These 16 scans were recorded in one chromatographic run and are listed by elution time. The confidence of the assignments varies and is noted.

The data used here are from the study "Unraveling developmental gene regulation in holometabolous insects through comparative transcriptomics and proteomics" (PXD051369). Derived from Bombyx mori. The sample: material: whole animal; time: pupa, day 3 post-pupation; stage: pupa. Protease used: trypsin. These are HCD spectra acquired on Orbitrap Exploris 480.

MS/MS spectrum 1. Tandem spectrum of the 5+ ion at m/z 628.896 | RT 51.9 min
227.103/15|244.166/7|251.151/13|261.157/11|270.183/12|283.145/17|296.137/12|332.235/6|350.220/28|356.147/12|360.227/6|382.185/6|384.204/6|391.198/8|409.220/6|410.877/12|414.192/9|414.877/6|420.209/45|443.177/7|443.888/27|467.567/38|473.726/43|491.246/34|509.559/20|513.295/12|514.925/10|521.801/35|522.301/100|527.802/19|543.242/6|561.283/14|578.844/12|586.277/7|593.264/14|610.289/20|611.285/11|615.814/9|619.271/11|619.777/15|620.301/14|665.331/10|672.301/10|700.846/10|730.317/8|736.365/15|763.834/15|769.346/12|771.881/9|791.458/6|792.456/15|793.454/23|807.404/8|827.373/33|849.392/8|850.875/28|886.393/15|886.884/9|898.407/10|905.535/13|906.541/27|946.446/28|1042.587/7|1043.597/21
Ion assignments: 593.264 is y5; 730.317 is y6; 827.373 is y7; 414.192 is y7 2+; 898.407 is y8; 763.834 is y13 2+; 509.559 is y13 3+; 296.137 is b3; 409.220 is b4; 561.283 is b11 2+; 420.209 is b12 3+; 665.331 is b13 2+; 443.888 is b13 3+; 700.846 is b14 2+; 467.567 is b14 3+; 736.365 is b15 2+; 491.246 is b15 3+; 771.881 is b16 2+; 514.925 is b16 3+; 807.404 is b17 2+; 356.147 is internal-PEE; 443.177 is internal-PEES; 672.301 is internal-PHGHGW
Putative IDs: {"ASHLAQYHAAAHAAAAAPEESWAPHGHGWH isolated at M+1": 0.90}
Elemental formula: C141H191N45O39
Bonds covered: 13 of 29
Source protein: Putative cuticle protein (BmorCPH30, C0H6I7)

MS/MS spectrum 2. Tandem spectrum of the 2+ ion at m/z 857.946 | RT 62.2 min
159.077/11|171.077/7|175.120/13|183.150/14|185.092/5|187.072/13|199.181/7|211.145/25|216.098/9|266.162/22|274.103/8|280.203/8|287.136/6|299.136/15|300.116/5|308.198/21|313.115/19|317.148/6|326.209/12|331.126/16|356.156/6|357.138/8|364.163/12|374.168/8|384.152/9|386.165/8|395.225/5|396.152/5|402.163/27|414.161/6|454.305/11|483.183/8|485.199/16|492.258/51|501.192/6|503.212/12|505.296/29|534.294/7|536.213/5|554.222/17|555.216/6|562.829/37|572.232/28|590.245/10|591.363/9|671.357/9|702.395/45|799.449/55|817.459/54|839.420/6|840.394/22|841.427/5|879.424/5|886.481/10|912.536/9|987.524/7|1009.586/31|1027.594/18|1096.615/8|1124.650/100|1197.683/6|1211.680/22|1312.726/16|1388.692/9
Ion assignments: 326.209 is y3; 454.305 is y4; 591.363 is y5; 817.459 is y7; 1027.594 is y9; 1124.650 is y10; 562.829 is y10 2+; 1211.680 is y11; 1312.726 is y12; 187.072 is b2; 274.103 is b3; 331.126 is b4; 402.163 is b5; 503.212 is b6; 590.245 is b7; 1388.692 is b14; 211.145 is y2-H2O; 308.198 is y3-H2O; 702.395 is y6-H2O; 799.449 is y7-H2O; 912.536 is y8-H2O; 1009.586 is y9-H2O; 505.296 is y9-H2O 2+; 313.115 is b4-H2O; 384.152 is b5-H2O; 485.199 is b6-H2O; 572.232 is b7-H2O; 879.424 is b10-H2O; 159.077 is a2; 374.168 is a5; 185.092 is internal-SP; 216.098 is internal-ASG; 266.162 is internal-HK; 287.136 is internal-ASGA; 317.148 is internal-SGAT; 364.163 is internal-PEH; 492.258 is internal-PEHK; 534.294 is internal-PPIPE; 671.357 is internal-PPIPEH
Putative IDs: {"DASGATSPPIPEHKPLP isolated at M+1": 0.99}
Elemental formula: C76H120N20O25
Bonds covered: 11 of 16

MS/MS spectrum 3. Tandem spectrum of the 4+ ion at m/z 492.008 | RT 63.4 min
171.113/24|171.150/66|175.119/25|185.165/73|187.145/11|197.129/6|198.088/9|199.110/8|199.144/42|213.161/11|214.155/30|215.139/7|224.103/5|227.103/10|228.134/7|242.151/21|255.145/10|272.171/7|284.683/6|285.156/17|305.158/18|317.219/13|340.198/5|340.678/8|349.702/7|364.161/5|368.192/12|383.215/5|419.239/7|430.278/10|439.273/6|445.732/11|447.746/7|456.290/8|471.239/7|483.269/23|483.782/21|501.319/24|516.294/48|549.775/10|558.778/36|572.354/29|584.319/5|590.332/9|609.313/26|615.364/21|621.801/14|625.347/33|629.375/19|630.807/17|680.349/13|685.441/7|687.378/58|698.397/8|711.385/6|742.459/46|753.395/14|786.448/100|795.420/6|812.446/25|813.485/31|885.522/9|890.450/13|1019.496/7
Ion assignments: 175.119 is y1; 383.215 is y3; 609.313 is y5; 305.158 is y5 2+; 680.349 is y6; 340.678 is y6 2+; 447.746 is y8 2+; 471.239 is b4; 584.319 is b5; 340.198 is b6-H2O 2+
Putative IDs: {"LYHGILNEETLAPEHAR isolated at M+2": 0.90}
Elemental formula: C87H135N25O27
Bonds covered: 7 of 16
Source protein: phytanoyl-CoA dioxygenase (692832, Q2F666)

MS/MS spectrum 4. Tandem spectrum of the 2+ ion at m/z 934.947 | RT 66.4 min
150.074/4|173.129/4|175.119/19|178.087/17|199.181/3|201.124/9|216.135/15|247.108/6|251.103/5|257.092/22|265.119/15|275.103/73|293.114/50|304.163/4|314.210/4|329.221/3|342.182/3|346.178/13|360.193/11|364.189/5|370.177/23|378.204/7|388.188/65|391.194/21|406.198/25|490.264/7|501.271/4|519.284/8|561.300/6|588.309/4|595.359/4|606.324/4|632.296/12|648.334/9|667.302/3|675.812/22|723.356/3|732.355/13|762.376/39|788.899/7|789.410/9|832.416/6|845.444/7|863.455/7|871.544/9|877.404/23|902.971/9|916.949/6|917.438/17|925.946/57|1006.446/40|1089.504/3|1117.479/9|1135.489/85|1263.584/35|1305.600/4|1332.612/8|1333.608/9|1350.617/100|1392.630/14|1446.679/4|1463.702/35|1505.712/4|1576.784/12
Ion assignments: 175.119 is y1; 304.163 is y2; 391.194 is y3; 490.264 is y4; 561.300 is y5; 648.334 is y6; 762.376 is y7; 877.404 is y8; 1006.446 is y9; 1135.489 is y10; 1263.584 is y11; 632.296 is y11 2+; 1350.617 is y12; 675.812 is y12 2+; 1463.702 is y13; 732.355 is y13 2+; 1576.784 is y14; 788.899 is y14 2+; 832.416 is y15 2+; 293.114 is b2; 406.198 is b3; 519.284 is b4; 863.455 is b7; 1117.479 is y10-H2O; 1332.612 is y12-H2O; 667.302 is y12-NH3 2+; 1446.679 is y13-NH3; 723.356 is y13-H2O 2+; 275.103 is b2-H2O; 388.188 is b3-H2O; 501.271 is b4-H2O; 588.309 is b5-H2O; 845.444 is b7-H2O; 1089.504 is b9-H2O; 178.087 is a1; 265.119 is a2; 378.204 is a3; 925.946 is parent-H2O 2+; 173.129 is internal-SI-CO; 201.124 is internal-SI; 216.135 is internal-SK; 314.210 is internal-SII; 329.221 is internal-ISK; 1333.608 is y12-H2O iso1
Putative IDs: {"(ac)-YSIISKEEDNSAVSER": 0.85, "another sequence or form": 0.15}
Elemental formula: C78H125N21O32
Bonds covered: 15 of 15

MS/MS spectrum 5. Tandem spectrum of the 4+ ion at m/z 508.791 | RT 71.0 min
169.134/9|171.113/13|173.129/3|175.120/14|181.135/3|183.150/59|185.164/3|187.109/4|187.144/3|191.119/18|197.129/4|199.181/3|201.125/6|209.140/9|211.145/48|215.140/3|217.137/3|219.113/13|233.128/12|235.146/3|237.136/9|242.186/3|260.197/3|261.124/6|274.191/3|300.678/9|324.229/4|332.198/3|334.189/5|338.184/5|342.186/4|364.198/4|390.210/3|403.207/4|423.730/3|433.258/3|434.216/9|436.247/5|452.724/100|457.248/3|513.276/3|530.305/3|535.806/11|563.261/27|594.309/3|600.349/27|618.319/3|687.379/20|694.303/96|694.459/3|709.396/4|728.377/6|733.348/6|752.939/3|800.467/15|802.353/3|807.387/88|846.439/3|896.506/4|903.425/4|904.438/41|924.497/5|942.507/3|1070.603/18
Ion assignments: no assignments
Putative IDs: none found

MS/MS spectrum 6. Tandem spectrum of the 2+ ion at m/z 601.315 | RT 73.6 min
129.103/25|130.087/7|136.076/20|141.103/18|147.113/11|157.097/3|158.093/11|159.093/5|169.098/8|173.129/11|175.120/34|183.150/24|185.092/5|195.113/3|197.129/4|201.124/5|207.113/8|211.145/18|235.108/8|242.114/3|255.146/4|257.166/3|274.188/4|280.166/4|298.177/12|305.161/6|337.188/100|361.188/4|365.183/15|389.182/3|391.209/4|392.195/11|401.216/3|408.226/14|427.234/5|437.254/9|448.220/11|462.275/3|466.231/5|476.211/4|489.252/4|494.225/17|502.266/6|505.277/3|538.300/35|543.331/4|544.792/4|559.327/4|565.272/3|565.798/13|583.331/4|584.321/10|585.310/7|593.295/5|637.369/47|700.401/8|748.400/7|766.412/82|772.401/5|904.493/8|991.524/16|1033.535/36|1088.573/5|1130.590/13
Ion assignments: 175.120 is y1; 274.188 is y2; 437.254 is y3; 538.300 is y4; 637.369 is y5; 766.412 is y6; 1033.535 is y9; 1130.590 is y10; 565.798 is y10 2+; 169.098 is b2; 158.093 is y1-NH3; 748.400 is y6-H2O; 141.103 is a2; 173.129 is internal-VT-CO; 201.124 is internal-VT; 365.183 is internal-PD(-h2o)GL; 494.225 is internal-PD(-h2o)GLE; 593.295 is internal-PD(-h2o)GLEV; 136.076 is Imm-Y
Putative IDs: {"APD(-h2o)GLEVTYVR": 0.85, "another sequence or form": 0.15}
Elemental formula: C54H84N14O17
Bonds covered: 8 of 10

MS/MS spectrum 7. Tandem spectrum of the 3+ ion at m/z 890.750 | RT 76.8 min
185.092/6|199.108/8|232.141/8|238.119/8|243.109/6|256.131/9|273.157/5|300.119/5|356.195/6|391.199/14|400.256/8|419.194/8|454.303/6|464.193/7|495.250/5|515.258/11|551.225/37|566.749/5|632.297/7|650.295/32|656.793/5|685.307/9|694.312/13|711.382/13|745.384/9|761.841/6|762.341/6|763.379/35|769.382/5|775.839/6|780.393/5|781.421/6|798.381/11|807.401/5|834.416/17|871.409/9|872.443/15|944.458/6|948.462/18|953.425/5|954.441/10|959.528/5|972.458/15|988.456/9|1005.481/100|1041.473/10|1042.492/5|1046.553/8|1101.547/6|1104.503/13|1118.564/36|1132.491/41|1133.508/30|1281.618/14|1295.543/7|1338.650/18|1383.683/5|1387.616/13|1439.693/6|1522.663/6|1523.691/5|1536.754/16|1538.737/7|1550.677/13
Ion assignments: 464.193 is y3; 551.225 is y4; 650.295 is y5; 763.379 is y6; 834.416 is y7; 948.462 is y8; 1005.481 is y9; 1118.564 is y10; 1281.618 is y11; 1338.650 is y12; 1439.693 is y13; 1536.754 is y14; 515.258 is b5; 711.382 is b7; 356.195 is b7 2+; 871.409 is b8; 972.458 is b9; 1132.491 is b10; 566.749 is b10 2+; 1387.616 is b13; 694.312 is b13 2+; 1550.677 is b14; 775.839 is b14 2+; 988.456 is y9-NH3; 1101.547 is y10-NH3; 954.441 is b9-H2O; 656.793 is b12-H2O 2+; 685.307 is b13-H2O 2+; 1104.503 is a10; 199.108 is internal-PT; 238.119 is internal-PTG-H2O; 243.109 is internal-GNA; 256.131 is internal-PTG; 391.199 is internal-GYIG; 419.194 is internal-PTGY
Putative IDs: {"TGAERPVC(cam)TC(cam)PTGYIGNALVSC(cam)ER isolated at M+2": 0.99}
Elemental formula: C109H178N34O38S3
Bonds covered: 16 of 23
Source protein: Bm8 interacting protein 2d-4 (100500751, D5MTP5)

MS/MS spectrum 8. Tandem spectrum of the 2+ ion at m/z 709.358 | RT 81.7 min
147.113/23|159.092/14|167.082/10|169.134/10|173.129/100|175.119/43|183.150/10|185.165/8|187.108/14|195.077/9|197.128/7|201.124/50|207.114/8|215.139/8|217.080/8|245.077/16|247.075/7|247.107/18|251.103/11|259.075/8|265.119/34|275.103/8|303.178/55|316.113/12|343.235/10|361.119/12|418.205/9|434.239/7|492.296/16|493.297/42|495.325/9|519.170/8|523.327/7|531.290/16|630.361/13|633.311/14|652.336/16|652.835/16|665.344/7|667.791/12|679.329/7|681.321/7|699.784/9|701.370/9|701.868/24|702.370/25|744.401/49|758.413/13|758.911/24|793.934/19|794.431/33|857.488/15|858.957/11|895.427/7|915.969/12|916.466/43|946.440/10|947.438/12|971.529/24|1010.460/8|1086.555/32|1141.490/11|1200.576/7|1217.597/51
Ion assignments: 175.119 is y1; 303.178 is y2; 418.205 is y3; 531.290 is y4; 630.361 is y5; 744.401 is y6; 857.488 is y7; 971.529 is y8; 1086.555 is y9; 1217.597 is y10; 201.124 is b2; 1200.576 is y10-NH3; 173.129 is a2; 361.119 is internal-MN(deam)N
Putative IDs: {"TVMN(deam)NINVLDQR": 0.98}
Elemental formula: C58H100N18O21S
Bonds covered: 10 of 11

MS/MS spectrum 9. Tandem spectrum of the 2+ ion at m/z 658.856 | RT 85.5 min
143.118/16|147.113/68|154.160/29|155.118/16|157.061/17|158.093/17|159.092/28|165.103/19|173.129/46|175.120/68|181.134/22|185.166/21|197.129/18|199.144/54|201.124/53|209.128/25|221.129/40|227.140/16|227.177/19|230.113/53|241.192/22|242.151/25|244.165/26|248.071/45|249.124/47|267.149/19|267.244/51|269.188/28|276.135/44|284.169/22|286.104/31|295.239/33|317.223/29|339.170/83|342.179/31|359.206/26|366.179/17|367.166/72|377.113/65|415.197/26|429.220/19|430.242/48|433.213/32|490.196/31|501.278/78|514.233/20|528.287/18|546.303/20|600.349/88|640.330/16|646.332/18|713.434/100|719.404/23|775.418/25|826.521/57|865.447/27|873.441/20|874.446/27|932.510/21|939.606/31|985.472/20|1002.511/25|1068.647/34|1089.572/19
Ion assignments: 175.120 is y1; 359.206 is y3; 430.242 is y4; 501.278 is y5; 600.349 is y6; 713.434 is y7; 826.521 is y8; 939.606 is y9; 1068.647 is y10; 248.071 is b2; 377.113 is b3; 490.196 is b4; 158.093 is y1-NH3; 342.179 is y3-NH3; 242.151 is internal-VAA
Putative IDs: {"SC(cam)ELLLVAAPSR isolated at M+1": 0.99}
Elemental formula: C56H98N16O18S
Bonds covered: 9 of 11

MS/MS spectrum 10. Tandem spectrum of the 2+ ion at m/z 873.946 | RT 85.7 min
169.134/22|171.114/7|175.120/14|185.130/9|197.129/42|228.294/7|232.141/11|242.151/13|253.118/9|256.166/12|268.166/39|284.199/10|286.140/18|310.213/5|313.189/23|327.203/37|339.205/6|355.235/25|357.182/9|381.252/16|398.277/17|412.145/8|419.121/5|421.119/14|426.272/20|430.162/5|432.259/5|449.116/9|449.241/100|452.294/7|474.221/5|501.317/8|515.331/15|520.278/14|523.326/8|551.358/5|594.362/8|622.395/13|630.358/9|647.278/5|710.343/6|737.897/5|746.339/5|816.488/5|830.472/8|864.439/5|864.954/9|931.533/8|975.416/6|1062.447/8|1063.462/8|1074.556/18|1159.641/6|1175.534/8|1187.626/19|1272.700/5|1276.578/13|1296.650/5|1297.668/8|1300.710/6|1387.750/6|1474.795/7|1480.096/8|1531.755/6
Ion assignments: 175.120 is y1; 515.331 is y4; 630.358 is y5; 830.472 is y7; 1074.556 is y9; 1187.626 is y10; 1300.710 is y11; 1387.750 is y12; 430.162 is b5-NH3; 864.954 is parent-H2O 2+
Putative IDs: {"QSSGSIIEDTVN(deam)NLIR": 0.90}
Elemental formula: C72H123N21O29
Bonds covered: 8 of 15

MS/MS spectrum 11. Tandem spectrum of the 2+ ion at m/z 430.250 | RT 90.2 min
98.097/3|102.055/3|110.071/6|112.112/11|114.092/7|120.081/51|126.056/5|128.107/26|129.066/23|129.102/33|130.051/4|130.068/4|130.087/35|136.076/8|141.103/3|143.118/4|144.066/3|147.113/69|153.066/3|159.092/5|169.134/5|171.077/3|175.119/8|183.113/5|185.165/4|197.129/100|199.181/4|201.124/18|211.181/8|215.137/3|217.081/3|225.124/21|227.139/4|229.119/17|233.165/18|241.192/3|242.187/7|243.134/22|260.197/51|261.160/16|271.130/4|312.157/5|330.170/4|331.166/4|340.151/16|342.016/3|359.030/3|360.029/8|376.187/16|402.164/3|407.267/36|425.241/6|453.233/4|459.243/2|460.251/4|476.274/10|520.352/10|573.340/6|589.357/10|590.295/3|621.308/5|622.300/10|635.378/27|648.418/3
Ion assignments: 147.113 is y1; 260.197 is y2; 407.267 is y3; 520.352 is y4; 635.378 is y5; 225.124 is b2; 340.151 is b3; 453.233 is b4; 129.102 is y1-H2O; 130.087 is y1-NH3; 242.187 is y2-H2O; 197.129 is a2; 312.157 is a3; 425.241 is a4; 201.124 is internal-ID-CO; 229.119 is internal-ID; 233.165 is internal-LF-CO; 261.160 is internal-LF; 376.187 is internal-DLF; 120.081 is Imm-F
Putative IDs: {"E(-h2o)IDLFLK": 0.55, "EID(-h2o)LFLK": 0.30, "another sequence or form": 0.15}

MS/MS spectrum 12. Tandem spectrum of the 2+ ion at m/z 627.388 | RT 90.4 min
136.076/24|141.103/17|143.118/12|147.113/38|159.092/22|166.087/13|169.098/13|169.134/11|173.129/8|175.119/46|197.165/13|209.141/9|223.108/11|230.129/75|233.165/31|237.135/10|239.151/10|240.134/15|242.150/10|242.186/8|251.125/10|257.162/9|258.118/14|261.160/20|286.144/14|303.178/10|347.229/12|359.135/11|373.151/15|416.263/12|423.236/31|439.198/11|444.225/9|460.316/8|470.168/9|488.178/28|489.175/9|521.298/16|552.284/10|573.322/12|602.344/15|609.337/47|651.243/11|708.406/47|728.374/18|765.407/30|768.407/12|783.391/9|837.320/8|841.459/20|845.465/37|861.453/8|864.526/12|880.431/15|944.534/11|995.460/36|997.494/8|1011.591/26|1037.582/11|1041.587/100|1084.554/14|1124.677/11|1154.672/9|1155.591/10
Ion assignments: 147.113 is y1; 347.229 is y3; 460.316 is y4; 864.526 is y7; 1011.591 is y8; 1124.677 is y9; 242.186 is b2; 136.076 is Imm-Y
Putative IDs: {"KLFYQILSIK isolated at M+1": 0.80, "another sequence or form": 0.20}

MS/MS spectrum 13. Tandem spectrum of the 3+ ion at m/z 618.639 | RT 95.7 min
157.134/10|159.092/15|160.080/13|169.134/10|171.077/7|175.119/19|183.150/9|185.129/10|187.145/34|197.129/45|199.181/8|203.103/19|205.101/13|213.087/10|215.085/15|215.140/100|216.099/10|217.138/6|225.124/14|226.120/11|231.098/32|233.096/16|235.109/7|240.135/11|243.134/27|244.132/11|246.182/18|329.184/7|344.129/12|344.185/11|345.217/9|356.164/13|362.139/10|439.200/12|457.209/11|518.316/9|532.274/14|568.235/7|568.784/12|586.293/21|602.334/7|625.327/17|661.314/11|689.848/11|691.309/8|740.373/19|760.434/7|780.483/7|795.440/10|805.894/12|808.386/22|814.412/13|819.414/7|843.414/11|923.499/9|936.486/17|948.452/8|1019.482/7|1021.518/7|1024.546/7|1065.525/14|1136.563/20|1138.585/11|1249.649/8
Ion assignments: 246.182 is y2; 532.274 is y5; 661.314 is y6; 808.386 is y7; 936.486 is y8; 1065.525 is y9; 1136.563 is y10; 568.784 is y10 2+; 1249.649 is y11; 625.327 is y11 2+; 689.848 is y12 2+; 740.373 is y13 2+; 805.894 is y14 2+; 243.134 is b2; 344.185 is y3-NH3; 225.124 is b2-H2O; 356.164 is b3-H2O; 457.209 is b4-H2O; 215.140 is a2; 157.134 is internal-LA-CO; 185.129 is internal-LA; 203.103 is internal-TE-CO; 205.101 is internal-MT-CO; 213.087 is internal-TE-H2O; 215.085 is internal-MT-H2O; 231.098 is internal-TE; 233.096 is internal-MT; 244.132 is internal-DK; 329.184 is internal-AEK; 344.129 is internal-MTE-H2O; 362.139 is internal-MTE
Putative IDs: {"ELMTELAEKFEGNDKV isolated at M+1": 0.99}
Elemental formula: C80H129N19O29S
Bonds covered: 11 of 15

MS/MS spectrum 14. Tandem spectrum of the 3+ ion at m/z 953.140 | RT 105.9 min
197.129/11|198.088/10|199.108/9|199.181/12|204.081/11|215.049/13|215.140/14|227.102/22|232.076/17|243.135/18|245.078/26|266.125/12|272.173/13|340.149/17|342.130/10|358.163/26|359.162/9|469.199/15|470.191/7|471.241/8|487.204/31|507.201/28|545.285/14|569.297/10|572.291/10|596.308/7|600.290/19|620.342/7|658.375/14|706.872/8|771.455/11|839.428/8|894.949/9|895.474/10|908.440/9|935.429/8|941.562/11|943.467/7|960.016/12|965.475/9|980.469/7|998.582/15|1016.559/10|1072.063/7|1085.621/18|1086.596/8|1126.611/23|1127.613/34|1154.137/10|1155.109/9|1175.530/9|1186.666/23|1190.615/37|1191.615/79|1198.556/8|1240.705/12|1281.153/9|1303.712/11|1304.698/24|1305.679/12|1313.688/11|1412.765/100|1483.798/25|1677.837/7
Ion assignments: 272.173 is y2; 545.285 is y4; 658.375 is y5; 771.455 is y6; 941.562 is y8; 998.582 is y9; 1085.621 is y10; 1186.666 is y11; 1412.765 is y13; 1483.798 is y14; 960.016 is y18 2+; 1016.559 is y19 2+; 1154.137 is y21 2+; 232.076 is b2; 894.949 is y17-NH3 2+; 1072.063 is y20-NH3 2+; 204.081 is a2; 266.125 is internal-GHA
Putative IDs: {"AC(cam)GNM(ox)FQLLQGHAPETSGGLLIC(cam)LPR isolated at M+1": 0.95}
Elemental formula: C122H198N36O37S3
Bonds covered: 14 of 25
Source protein: Selenophosphate synthetase (sps1, Q3HR35)

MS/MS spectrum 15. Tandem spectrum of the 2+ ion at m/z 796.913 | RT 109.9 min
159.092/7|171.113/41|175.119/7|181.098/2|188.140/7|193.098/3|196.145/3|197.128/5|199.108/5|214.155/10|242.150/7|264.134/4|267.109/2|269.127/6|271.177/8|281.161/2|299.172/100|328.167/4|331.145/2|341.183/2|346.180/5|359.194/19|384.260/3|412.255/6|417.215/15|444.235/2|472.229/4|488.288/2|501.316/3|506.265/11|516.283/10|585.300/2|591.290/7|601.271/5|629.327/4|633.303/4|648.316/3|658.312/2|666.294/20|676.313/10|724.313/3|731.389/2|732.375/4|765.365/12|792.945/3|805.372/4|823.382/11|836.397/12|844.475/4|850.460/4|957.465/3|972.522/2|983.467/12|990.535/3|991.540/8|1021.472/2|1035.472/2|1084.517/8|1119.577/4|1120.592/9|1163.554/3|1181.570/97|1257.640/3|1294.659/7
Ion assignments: 359.194 is y3; 506.265 is y4; 666.294 is y5; 765.365 is y6; 836.397 is y7; 983.467 is y8; 1084.517 is y9; 1181.570 is y10; 591.290 is y10 2+; 1294.659 is y11; 171.113 is b2; 299.172 is b3; 412.255 is b4; 341.183 is y3-H2O; 1163.554 is y10-H2O; 281.161 is b3-H2O; 271.177 is a3; 384.260 is a4; 181.098 is internal-PT-H2O; 199.108 is internal-PT; 214.155 is internal-LQ-CO; 242.150 is internal-LQ; 328.167 is internal-PTF-H2O; 331.145 is internal-AVC(cam); 346.180 is internal-PTF; 417.215 is internal-PTFA; 516.283 is internal-PTFAV; 676.313 is internal-PTFAVC(cam)
Putative IDs: {"GLQIPTFAVC(cam)FPDK": 0.75, "another sequence or form": 0.25}

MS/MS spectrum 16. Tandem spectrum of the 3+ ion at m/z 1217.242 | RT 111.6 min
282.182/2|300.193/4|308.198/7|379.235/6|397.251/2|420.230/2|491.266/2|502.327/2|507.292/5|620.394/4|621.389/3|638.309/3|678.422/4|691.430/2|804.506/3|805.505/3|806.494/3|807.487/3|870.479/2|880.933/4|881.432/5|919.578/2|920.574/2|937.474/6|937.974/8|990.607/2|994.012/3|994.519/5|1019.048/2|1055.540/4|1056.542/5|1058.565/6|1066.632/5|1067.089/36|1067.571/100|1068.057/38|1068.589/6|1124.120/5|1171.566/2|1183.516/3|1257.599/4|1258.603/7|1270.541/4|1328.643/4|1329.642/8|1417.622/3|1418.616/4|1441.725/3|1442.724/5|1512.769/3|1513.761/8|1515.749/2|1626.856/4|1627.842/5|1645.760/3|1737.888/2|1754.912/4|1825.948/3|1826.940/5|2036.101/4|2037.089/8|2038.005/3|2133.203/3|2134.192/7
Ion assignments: 420.230 is y3; 491.266 is y4; 1183.516 is y11; 1270.541 is y12; 1417.622 is y13; 638.309 is b5; 1645.760 is b14; 1418.616 is y13 iso1
Putative IDs: {"LQQHMPGFLDDSIYSGTLNLFSGC(cam)TSSAEAC(cam)IK isolated at M+2": 0.55, "another sequence or form": 0.45}